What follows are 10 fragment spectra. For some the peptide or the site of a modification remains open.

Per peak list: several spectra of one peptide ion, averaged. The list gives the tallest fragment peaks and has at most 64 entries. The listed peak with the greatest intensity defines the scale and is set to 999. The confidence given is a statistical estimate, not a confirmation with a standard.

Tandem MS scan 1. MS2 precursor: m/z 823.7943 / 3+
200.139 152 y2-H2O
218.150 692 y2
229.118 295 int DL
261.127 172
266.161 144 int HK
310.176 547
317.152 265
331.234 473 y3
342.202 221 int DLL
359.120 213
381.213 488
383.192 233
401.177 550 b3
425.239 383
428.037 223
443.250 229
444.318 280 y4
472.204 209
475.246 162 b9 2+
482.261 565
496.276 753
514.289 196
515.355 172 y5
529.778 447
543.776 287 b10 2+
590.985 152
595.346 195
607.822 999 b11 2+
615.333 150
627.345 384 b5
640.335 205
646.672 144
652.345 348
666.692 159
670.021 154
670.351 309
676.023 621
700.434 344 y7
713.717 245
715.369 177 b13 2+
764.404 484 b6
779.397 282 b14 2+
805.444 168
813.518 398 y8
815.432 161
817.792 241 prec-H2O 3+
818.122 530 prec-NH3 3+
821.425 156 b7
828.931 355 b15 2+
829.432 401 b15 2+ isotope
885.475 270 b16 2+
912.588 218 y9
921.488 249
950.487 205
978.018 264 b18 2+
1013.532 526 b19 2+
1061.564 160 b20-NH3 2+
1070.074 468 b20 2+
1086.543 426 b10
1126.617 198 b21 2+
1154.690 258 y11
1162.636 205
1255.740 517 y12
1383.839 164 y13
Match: REDLLHGGAHKTNQVLGQALLAK [very strong]
Monoisotopic mass: 2468.3612 Da

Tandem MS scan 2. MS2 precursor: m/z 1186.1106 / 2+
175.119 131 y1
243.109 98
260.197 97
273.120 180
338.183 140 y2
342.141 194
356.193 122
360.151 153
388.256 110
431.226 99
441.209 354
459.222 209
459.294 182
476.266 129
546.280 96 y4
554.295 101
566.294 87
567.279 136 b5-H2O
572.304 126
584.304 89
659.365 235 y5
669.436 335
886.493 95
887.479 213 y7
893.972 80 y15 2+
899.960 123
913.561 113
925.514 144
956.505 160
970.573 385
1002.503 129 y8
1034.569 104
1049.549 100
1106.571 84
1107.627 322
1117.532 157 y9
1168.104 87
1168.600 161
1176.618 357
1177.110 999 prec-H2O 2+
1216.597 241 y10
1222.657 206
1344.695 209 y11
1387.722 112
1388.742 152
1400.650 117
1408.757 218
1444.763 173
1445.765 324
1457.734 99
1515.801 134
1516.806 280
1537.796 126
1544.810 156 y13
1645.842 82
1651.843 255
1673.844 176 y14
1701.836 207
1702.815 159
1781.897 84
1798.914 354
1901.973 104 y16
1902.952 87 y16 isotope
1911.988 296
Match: QN(deam)LLDIESLKVDDLDIHAYR [very strong]
Monoisotopic mass: 2370.2067 Da

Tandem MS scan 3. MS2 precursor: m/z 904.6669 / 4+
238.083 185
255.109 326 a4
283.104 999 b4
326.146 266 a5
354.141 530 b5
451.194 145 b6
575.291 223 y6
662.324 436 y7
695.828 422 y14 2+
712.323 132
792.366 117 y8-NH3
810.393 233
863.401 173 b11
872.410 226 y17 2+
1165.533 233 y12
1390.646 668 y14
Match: Q(pyro)GGGAPAGGNIGGGQPQGGWGQPQQPQGGNQFSGGAQSR [weak]

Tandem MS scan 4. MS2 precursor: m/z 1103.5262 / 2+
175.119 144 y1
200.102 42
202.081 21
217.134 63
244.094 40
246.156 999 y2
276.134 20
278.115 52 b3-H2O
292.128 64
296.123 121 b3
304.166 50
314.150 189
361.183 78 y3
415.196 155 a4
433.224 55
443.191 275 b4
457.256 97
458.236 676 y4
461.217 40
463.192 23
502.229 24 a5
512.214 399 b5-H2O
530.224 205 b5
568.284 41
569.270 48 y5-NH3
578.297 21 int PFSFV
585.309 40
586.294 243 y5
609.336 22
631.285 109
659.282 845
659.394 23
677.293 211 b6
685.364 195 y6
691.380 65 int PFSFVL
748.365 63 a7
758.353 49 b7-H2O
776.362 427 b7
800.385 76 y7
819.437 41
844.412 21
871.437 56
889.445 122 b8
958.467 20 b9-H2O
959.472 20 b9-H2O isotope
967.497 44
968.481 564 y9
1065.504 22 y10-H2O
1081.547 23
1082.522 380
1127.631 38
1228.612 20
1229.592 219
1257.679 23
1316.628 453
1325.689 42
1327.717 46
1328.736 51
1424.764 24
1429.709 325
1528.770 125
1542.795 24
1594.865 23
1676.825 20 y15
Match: Q(pyro)SPFSFVLSFN(deam)PADVQPN(deam)AR [very strong]
Monoisotopic mass: 2205.0378 Da

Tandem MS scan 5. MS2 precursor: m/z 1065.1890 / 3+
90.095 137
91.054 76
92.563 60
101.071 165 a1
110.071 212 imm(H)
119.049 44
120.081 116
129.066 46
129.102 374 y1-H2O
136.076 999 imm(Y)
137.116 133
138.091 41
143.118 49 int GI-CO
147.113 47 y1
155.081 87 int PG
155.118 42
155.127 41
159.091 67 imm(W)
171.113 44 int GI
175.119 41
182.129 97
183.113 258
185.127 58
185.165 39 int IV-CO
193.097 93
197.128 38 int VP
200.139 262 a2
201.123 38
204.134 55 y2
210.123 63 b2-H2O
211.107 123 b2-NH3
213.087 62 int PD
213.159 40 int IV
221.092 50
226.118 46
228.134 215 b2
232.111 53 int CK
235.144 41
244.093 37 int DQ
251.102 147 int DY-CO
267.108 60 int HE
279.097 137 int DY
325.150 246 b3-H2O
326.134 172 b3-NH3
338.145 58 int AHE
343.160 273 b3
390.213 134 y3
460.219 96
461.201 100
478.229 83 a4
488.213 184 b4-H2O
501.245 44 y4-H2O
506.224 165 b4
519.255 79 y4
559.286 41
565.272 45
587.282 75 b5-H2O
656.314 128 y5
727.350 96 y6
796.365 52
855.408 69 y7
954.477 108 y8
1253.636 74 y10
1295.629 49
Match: QVDYVPGTPCKPDQQNGIWIVQAHEWGK [strong]
Monoisotopic mass: 3192.5451 Da

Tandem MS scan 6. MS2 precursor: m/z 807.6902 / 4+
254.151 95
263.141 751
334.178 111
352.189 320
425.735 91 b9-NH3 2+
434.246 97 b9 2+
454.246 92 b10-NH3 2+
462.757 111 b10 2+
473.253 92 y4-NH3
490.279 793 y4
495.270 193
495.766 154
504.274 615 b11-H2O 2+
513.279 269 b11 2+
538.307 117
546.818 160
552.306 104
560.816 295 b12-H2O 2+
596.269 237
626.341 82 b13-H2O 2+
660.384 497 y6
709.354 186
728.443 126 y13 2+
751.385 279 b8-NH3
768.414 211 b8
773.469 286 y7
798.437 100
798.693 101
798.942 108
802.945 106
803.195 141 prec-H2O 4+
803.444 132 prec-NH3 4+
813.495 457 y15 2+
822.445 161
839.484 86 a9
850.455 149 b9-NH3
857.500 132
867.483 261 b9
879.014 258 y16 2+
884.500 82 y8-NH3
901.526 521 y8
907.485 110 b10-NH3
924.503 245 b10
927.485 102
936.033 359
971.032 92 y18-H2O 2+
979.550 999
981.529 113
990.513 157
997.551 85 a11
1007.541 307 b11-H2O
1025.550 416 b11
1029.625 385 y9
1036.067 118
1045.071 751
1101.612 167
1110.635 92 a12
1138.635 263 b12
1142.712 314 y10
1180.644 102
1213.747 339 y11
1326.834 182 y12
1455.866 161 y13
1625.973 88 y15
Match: QGQLRGGAVGTLMSN(deam)MGLELALKQLGIPFAR [very strong]
Monoisotopic mass: 3226.7319 Da

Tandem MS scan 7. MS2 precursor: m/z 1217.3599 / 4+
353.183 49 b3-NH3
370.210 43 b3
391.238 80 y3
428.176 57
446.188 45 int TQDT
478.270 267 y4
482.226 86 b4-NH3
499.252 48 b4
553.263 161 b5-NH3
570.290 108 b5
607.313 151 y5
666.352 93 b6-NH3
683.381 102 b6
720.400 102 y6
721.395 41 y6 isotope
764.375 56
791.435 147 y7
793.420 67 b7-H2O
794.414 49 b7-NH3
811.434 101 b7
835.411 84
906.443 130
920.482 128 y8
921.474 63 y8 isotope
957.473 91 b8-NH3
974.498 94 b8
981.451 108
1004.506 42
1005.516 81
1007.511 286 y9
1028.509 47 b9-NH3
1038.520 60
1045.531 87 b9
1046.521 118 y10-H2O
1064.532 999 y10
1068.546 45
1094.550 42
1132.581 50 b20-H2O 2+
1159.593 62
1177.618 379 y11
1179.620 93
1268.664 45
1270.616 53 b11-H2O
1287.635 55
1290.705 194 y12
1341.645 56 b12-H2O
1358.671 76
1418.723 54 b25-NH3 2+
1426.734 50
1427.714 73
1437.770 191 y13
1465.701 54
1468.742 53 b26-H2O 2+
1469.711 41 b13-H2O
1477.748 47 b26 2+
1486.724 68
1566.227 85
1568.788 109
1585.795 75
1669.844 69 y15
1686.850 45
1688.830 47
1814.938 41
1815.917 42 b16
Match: QIQEALQYAN(deam)QAQVTKPQIQQTQDVTQDTMFLLGSEALESMIK [moderate]

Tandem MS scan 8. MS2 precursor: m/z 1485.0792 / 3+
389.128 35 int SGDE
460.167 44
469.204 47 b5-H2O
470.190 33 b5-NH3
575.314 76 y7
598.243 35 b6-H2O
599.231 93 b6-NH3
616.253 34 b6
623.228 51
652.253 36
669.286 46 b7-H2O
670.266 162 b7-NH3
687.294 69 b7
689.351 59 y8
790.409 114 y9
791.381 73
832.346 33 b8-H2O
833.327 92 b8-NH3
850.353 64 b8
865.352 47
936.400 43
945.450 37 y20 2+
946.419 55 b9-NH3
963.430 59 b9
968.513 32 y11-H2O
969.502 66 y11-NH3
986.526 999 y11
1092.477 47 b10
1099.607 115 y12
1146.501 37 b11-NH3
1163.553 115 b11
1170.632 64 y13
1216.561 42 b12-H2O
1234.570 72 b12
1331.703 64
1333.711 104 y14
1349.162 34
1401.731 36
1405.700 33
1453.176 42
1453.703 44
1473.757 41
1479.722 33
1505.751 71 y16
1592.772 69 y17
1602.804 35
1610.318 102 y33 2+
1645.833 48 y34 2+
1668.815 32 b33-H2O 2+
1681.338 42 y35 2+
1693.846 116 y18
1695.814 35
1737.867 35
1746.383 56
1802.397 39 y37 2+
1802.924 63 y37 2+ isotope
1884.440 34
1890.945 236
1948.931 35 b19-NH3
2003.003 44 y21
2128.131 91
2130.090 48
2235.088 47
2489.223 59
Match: QVSGDEAYLEAAPLAELHAPAGM(ox)ILPVTSGDYAIPVTNGSGAVGK [strong]
Monoisotopic mass: 4452.2159 Da

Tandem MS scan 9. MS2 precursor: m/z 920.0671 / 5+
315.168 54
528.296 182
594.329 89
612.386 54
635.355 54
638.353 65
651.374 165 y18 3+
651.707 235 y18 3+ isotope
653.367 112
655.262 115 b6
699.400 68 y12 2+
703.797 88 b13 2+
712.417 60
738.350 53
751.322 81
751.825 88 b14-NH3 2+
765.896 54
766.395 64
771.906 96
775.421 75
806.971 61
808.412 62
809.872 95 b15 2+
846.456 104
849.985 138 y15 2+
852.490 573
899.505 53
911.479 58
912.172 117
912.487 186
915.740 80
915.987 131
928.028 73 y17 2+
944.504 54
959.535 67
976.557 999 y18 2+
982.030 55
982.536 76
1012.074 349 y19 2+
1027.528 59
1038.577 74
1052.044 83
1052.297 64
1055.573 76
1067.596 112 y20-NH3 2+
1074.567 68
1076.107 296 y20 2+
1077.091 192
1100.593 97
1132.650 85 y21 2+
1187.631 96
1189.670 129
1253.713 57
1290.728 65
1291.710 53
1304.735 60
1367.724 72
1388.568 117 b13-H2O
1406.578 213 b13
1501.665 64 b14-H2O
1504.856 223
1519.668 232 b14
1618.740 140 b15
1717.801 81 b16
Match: Q(pyro)EPTDTPVSHDDTIVVTAAEQN(deam)LQAPGVSTITADEIRKNPVVR [strong]
Monoisotopic mass: 4595.2991 Da

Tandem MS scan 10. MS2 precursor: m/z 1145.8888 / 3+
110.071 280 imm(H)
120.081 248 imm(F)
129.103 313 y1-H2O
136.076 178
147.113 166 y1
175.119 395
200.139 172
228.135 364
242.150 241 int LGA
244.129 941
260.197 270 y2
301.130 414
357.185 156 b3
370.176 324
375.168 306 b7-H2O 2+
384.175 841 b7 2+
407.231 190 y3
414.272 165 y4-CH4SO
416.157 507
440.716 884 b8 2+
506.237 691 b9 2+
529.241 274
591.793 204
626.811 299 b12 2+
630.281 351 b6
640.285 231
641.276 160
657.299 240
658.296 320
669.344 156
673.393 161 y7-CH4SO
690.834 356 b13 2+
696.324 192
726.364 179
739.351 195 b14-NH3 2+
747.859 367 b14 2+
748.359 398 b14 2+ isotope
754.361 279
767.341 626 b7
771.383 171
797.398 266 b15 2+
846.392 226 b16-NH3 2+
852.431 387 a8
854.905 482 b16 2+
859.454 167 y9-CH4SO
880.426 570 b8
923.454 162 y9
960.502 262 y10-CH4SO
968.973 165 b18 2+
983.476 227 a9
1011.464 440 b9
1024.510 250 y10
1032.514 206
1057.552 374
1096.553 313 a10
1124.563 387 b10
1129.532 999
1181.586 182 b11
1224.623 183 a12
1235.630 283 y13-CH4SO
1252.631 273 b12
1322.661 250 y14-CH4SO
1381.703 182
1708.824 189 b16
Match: REAEGSHIMLGAQNVDLN(deam)LSGAFTGETSAAM(ox)LK [very strong]
Monoisotopic mass: 3434.6446 Da

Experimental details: The material is from Escherichia coli. Fragmentation technique: HCD.